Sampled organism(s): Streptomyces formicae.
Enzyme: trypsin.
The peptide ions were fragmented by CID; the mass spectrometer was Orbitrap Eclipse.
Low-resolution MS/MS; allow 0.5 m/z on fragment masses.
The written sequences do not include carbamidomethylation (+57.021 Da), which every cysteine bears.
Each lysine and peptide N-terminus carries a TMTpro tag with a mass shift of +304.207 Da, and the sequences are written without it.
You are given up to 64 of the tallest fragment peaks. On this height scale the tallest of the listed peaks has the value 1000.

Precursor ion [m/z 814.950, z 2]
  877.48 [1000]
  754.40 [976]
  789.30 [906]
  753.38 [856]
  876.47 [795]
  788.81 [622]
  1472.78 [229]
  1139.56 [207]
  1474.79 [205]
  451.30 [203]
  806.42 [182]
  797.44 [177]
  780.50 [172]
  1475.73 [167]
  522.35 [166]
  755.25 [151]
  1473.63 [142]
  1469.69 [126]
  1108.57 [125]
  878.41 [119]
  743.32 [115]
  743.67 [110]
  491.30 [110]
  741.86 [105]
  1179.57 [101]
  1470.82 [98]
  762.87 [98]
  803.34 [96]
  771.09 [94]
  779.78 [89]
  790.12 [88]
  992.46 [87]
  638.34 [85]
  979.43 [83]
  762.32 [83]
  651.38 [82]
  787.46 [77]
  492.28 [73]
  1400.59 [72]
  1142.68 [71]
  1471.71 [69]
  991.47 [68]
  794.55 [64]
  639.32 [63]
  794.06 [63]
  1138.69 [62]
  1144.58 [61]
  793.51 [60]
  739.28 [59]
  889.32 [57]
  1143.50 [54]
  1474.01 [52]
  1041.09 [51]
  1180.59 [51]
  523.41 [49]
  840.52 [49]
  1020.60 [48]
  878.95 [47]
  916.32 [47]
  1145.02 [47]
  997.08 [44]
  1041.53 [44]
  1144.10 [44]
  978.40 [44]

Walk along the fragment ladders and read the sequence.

The precursor appears at m/z 814.950 with charge 2+; its neutral mass is 1627.885 Da.

From a start of water plus a proton (19.018), the y ions read from the C-terminal end:
y1 451.30: +432.28 = K(+304.21)
y2 522.35: +71.05 = A
y3 651.38: +129.03 = E
y5 876.47: +225.09 = perhaps P + Q (order unknown)
y6 991.47: +115.00 = D
y7 1138.69: +147.22 = F
From the final y ion to the whole peptide (MH+): 490.20 = W with the terminal +304.21

Reading the b ions from the N-terminus, with a proton (1.007) as the start:
b1 491.30: +490.29 = W with the terminal +304.21
b2 638.34: +147.04 = F
b3 753.38: +115.04 = D
b5 978.40: +225.02 = perhaps P + Q (order unknown)
From the last b ion up to MH+ less water: 632.48 = residues left unassigned

So far the sequence reads WFD[gap 225.02]EAK, with masses in place of the unread parts.

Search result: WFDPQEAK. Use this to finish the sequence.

- PQ: calculated 225.111, observed 225.02
The peptide's calculated mass is 1627.886 Da.

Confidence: very strong
Ions assigned: 753.38 is b3 | 876.47 is y5 | 451.30 is y1 | 522.35 is y2 | 491.30 is b1 | 638.34 is b2 | 651.38 is y3 | 991.47 is y6 | 1138.69 is y7 | 523.41 is y2 isotope | 978.40 is b5